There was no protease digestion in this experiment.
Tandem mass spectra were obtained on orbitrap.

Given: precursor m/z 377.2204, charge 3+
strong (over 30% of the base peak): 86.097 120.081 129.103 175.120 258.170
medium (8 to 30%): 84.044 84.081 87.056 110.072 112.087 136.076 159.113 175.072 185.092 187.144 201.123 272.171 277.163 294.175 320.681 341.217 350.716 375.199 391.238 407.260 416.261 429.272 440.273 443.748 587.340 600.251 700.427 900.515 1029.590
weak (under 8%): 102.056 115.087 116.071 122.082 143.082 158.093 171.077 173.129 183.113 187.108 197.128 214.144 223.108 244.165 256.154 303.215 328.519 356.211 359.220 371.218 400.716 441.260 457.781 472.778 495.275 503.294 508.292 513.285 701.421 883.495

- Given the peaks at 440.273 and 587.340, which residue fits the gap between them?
  The spacing of 147.067 matches phenylalanine (F), whose residue mass is 147.068.

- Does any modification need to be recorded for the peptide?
  The answer is no.

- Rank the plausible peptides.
  #1 NTTLLFHKR - 0.99

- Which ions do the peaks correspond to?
  175.120 (y1); 303.215 (y2); 440.273 (y3); 587.340 (y4); 294.175 (y4^2); 700.427 (y5); 350.716 (y5^2); 407.260 (y6^2); 457.781 (y7^2); 158.093 (y1-NH3); 87.056 (a1); 371.218 (precursor-H2O^3); 429.272 (internal TTLL); 84.081 (imm K-NH3); 86.097 (imm L/I); 110.072 (imm H); 112.087 (imm R-NH3); 120.081 (imm F)

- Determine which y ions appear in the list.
  y1, y2, y3, y4, y5, y6 and y7.

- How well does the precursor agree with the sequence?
  Since the calculated m/z is 377.2207, the error works out to -0.9 ppm.